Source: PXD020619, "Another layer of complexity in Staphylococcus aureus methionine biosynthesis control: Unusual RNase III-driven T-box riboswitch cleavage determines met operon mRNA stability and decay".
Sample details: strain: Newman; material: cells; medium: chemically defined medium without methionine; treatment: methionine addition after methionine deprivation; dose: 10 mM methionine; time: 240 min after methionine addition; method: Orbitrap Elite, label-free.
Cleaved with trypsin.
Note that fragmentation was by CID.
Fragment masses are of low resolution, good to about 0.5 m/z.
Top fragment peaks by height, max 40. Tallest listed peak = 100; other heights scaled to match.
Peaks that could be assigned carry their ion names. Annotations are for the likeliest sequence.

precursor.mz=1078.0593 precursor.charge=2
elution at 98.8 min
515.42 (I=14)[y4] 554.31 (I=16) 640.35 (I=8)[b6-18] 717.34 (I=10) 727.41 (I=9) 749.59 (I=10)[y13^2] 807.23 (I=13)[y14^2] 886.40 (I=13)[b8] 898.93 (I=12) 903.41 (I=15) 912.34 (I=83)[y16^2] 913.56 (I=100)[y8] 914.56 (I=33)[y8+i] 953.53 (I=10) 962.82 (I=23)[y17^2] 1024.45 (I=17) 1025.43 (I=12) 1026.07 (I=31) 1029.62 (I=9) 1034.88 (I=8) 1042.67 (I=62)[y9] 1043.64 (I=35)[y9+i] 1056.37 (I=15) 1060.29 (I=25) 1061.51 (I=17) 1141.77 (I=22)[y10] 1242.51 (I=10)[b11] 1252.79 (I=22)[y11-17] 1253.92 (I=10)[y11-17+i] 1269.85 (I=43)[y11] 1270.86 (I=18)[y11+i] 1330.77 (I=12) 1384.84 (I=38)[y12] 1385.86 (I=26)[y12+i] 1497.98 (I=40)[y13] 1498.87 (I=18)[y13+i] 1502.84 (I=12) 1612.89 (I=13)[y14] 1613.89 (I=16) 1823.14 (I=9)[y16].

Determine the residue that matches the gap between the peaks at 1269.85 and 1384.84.
The residue mass of aspartate (D) is 115.03, which matches the gap of 114.99.

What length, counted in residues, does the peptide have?
It contains 19 residues.

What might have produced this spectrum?
- AC(cam)TPIDIDQVEPVSDIVKR (prob. 99%)

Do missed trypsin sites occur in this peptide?
It contains 1, located after K18.

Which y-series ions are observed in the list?
y4, y8, y9, y10, y11, y12, y13, y14, y16 and y17.

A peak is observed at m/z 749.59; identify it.
At m/z 749.59 the ion is y13^2, which denotes the last 13 residues (IDQVEPVSDIVKR), charge 2+.

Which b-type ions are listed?
b8 and b11.